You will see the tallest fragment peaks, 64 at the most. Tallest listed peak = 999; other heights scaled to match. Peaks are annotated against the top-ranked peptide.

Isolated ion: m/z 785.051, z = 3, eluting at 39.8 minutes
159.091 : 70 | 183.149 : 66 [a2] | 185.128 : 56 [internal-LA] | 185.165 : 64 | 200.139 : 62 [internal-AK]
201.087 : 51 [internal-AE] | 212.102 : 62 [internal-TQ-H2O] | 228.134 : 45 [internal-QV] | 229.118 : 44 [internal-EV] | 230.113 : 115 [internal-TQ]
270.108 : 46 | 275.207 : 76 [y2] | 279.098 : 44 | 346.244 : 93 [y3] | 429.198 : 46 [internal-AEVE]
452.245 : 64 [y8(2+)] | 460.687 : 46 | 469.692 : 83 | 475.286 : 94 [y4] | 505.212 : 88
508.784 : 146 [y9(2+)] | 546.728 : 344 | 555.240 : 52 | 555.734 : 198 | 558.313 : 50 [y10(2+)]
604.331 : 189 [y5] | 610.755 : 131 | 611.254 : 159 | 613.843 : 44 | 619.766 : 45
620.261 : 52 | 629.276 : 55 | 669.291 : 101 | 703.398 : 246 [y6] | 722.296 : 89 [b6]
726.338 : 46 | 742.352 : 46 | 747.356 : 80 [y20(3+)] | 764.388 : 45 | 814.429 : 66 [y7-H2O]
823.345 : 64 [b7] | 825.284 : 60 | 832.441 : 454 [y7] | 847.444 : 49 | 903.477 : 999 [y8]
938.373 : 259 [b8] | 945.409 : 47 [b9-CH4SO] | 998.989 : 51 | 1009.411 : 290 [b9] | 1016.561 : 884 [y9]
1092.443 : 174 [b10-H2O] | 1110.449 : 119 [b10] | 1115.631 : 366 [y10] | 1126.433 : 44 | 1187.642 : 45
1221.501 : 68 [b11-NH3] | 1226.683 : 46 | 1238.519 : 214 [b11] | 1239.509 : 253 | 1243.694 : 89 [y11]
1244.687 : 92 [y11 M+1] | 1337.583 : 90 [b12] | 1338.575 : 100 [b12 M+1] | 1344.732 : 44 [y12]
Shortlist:
1) LPM[Oxidation]FGC[Carbamidomethyl]TDATQVLAEVEEAKK (probable)
2) PLM[Oxidation]FGC[Carbamidomethyl]TDATQVLAEVEEAKK (outside chance)
These differ by one swap of neighbours.
PTMs: oxidation on M3 and carbamidomethylation on C6 | Elemental formula: C101H165N25O35S2 | Calculated monoisotopic mass: 2352.1341 Da | Intensity explained: 73% | Observed mass: 2352.131 Da | Order not shown by the fragments: P2-C6

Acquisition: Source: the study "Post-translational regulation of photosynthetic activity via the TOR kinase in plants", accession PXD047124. The specimen is from Nicotiana benthamiana. Conditions of this sample: material: leaf; treatment: biotin labelling; time: 2 h; extract: streptavidin enrichment of biotinylated proteins. Cleavage enzyme: trypsin. Fragmentation: HCD; instrument: Q Exactive.